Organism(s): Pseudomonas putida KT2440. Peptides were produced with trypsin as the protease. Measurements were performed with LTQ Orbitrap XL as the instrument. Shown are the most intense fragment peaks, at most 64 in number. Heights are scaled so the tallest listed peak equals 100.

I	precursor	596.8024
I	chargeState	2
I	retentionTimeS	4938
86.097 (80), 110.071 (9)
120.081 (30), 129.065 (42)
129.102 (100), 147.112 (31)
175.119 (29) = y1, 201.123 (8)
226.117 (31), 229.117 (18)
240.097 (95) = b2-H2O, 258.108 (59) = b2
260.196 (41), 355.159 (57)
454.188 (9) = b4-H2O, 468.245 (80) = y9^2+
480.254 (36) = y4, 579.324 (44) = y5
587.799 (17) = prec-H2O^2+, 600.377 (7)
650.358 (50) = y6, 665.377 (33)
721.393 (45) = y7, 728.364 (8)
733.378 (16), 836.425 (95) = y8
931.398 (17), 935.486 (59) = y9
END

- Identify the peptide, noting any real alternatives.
  1. EQVDAAVAYAR (99%)

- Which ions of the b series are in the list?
  b2.

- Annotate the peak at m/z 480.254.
  m/z 480.254, ion y4, the last 4 residues (AYAR), charge 1+.

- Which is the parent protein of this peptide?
  Shikimate 5-dehydrogenase (PP_3768, Q88GF6), residues 261 to 271.